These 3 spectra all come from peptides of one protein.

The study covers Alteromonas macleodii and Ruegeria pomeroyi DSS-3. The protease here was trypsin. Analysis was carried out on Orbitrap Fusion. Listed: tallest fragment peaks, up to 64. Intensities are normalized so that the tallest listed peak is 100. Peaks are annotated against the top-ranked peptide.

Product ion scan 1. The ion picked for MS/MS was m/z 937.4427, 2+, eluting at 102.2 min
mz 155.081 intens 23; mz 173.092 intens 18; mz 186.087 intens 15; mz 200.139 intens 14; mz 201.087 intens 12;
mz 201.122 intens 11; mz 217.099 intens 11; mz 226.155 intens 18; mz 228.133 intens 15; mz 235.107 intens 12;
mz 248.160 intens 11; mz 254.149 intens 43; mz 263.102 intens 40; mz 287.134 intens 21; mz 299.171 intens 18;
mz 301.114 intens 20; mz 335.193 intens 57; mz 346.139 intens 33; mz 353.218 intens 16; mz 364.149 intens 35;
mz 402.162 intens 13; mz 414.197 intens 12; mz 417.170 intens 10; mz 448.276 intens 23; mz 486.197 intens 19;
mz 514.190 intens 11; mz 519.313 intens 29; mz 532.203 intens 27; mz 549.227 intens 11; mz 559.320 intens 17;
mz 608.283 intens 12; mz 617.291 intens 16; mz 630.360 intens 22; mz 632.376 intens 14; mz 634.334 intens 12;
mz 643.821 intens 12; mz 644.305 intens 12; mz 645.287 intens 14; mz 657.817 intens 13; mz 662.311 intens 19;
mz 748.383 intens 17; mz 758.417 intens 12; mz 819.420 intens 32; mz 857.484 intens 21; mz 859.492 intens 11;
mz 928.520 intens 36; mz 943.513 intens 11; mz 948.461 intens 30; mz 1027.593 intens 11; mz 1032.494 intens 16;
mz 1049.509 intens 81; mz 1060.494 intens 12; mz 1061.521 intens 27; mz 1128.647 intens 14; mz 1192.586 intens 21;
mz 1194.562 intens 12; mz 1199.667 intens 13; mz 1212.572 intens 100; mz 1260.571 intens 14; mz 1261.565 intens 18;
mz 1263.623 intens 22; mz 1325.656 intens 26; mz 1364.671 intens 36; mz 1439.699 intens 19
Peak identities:
ion	m/z
y(2)+	248.160
y(3)+	335.193
y(4)+	448.276
y(5)+	519.313
y(6)+	634.334
y(7)+	748.383
y(8)+	819.420
y(9)+	948.461
y(10)+	1049.509
y(11)+	1212.572
y(12)+	1325.656
y(13)+	1439.699
b(2)+	263.102
b(3)+	364.149
b(5)+	549.227
b(6)+	662.311
y(11)-H2O+	1194.562
b(3)-H2O+	346.139
b(5)-NH3+	532.203
b(6)-H2O+	644.305
b(6)-NH3+	645.287
a(2)+	235.107
TA-H2O internal	155.081
TA internal	173.092
AN internal	186.087
NL-CO internal	200.139
EA internal	201.087
IS internal	201.122
NL internal	228.133
TAN internal	287.134
ANL internal	299.171
AND internal	301.114
DTAN internal	402.162
NDAI internal	414.197
Suggested sequence: FDTANLYTEANDAISTK
Confidence in the match: 99%
Alternatives: none

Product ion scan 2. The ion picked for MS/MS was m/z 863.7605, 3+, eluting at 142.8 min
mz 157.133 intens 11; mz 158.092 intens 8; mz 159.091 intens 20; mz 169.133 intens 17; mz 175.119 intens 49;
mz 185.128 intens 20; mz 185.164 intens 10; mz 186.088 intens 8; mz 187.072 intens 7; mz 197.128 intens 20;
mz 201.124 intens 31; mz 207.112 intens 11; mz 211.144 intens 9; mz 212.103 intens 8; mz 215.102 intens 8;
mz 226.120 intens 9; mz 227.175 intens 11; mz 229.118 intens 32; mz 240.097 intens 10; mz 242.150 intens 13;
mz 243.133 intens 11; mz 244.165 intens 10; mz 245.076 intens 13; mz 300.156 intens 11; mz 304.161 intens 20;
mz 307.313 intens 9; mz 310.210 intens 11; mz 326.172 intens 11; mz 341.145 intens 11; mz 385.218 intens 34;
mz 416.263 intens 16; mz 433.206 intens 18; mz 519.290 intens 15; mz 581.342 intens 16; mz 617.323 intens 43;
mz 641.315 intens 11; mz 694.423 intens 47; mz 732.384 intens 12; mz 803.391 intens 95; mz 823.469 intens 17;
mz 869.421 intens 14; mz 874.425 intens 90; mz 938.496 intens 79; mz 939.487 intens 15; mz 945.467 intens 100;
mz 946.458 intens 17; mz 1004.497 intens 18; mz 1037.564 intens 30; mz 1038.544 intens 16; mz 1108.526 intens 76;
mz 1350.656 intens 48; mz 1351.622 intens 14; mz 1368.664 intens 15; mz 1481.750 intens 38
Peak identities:
ion	m/z
y(1)+	175.119
y(2)+	304.161
y(3)+	433.206
y(5)+	617.323
y(7)+	803.391
y(8)+	874.425
y(9)+	945.467
y(10)+	1108.526
b(3)+	385.218
b(5)+	581.342
b(6)+	694.423
b(7)+	823.469
b(8)+	938.496
b(9)+	1037.564
b(9)++	519.290
b(11)++	641.315
b(12)+	1368.664
b(13)+	1481.750
y(1)-NH3+	158.092
y(5)-H2O++	300.156
b(12)-H2O+	1350.656
b(12)-NH3+	1351.622
AI-CO internal	157.133
PV-CO internal	169.133
AI internal	185.128
GE internal	187.072
PV internal	197.128
SL internal	201.124
DV internal	215.102
ID internal	229.118
IE internal	243.133
ED internal	245.076
IDP internal	326.172
Suggested sequence: RIDPVIEDVEDSLYAAGEAIEER
Confidence in the match: 99%
Alternatives: none

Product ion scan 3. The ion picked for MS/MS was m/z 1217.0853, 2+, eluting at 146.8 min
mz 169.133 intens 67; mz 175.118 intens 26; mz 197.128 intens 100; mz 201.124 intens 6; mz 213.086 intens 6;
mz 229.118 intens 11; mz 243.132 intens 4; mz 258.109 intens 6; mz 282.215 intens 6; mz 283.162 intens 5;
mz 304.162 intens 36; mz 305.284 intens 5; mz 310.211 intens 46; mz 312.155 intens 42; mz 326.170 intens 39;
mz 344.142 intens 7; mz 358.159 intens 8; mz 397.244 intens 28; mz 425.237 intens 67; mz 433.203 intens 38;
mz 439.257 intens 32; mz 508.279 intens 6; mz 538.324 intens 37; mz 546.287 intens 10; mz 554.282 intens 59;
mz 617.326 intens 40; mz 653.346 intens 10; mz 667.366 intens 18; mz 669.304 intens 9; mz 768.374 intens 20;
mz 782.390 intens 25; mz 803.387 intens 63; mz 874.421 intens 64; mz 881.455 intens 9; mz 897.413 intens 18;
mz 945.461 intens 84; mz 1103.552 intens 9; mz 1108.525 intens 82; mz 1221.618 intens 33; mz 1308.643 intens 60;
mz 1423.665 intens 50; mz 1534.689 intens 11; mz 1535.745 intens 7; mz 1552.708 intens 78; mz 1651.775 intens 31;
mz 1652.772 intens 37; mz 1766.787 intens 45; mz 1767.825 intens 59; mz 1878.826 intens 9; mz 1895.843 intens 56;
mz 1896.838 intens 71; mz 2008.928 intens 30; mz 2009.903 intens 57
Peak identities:
ion	m/z
y(1)+	175.118
y(2)+	304.162
y(3)+	433.203
y(4)+	546.287
y(5)+	617.326
y(7)+	803.387
y(8)+	874.421
y(9)+	945.461
y(10)+	1108.525
y(11)+	1221.618
y(12)+	1308.643
y(13)+	1423.665
y(14)+	1552.708
y(15)+	1651.775
y(16)+	1766.787
y(17)+	1895.843
y(18)+	2008.928
b(2)+	229.118
b(3)+	326.170
b(4)+	425.237
b(5)+	538.324
b(6)+	667.366
b(7)+	782.390
b(8)+	881.455
y(14)-H2O+	1534.689
y(17)-NH3+	1878.826
a(2)+	201.124
a(4)+	397.244
PV-CO internal	169.133
PV internal	197.128
DP internal	213.086
IE internal	243.132
AGE internal	258.109
PVI internal	310.211
DPV internal	312.155
EDV internal	344.142
IED internal	358.159
PVIE internal	439.257
PVIED internal	554.282
PVIEDV internal	653.346
y(15)+ M+1	1652.772
y(17)+ M+1	1896.838
Suggested sequence: IDPVIEDVEDSLYAAGEAIEER
Confidence in the match: 99%
Alternatives: none

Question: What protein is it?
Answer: DUF1523 domain-containing protein (SPO3320, Q5LN92, Ruegeria pomeroyi).

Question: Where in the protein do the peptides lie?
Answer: FDTANLYTEANDAISTK (95-111), RIDPVIEDVEDSLYAAGEAIEER (178-200), IDPVIEDVEDSLYAAGEAIEER (179-200).

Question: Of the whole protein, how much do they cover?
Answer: 40 of 214 amino acid residues (19%).